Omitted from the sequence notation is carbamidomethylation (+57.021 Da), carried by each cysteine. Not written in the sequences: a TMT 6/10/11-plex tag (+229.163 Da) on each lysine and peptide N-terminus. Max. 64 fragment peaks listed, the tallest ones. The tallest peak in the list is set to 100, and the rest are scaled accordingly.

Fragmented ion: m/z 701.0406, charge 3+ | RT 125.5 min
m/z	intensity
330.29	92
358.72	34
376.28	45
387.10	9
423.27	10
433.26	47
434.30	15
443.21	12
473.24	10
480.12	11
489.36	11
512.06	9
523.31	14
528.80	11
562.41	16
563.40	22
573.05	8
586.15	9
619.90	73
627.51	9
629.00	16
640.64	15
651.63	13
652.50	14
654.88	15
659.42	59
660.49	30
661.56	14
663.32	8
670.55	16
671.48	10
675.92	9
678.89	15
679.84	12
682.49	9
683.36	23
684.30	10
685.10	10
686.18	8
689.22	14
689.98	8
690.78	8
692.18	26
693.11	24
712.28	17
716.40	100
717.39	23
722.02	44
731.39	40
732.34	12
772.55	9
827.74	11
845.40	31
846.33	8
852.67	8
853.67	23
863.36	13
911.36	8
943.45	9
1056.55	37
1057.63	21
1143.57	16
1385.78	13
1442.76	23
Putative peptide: VDTN(+0.98)APDLSLEGPEGK
Match confidence: 0.95
PTMs: deamidation on N4
Intensity explained: 66%
Cleavages seen: 10 of 15
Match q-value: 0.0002
Taxon: Homo sapiens
Measured neutral mass: 2100.100 Da
Assigned peaks: 330.29 -> y4²⁺ | 358.72 -> y5²⁺ | 376.28 -> y1 | 423.27 -> y6²⁺ | 433.26 -> y2 | 434.30 -> y2 13C | 523.31 -> y8²⁺ | 528.80 -> b8²⁺ | 562.41 -> y3 | 563.40 -> b9-H2O²⁺ | 619.90 -> b10-H2O²⁺ | 629.00 -> b10²⁺ | 659.42 -> y4 | 660.49 -> y4 13C | 716.40 -> y5 | 717.39 -> y5 13C | 722.02 -> b12²⁺ | 731.39 -> b5 | 732.34 -> b5 13C | 845.40 -> y6 | 846.33 -> y6 13C | 863.36 -> b15²⁺ | 943.45 -> b7 | 1056.55 -> b8 | 1057.63 -> b8 13C | 1143.57 -> b9 | 1385.78 -> b11 | 1442.76 -> b12

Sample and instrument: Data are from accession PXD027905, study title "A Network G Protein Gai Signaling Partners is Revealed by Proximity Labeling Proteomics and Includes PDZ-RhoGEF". Species sampled: Homo sapiens. Protease used: trypsin. Mass spectrometer: Orbitrap Fusion. Fragmentation method: CID. Low-resolution MS/MS; allow 0.5 m/z on fragment masses.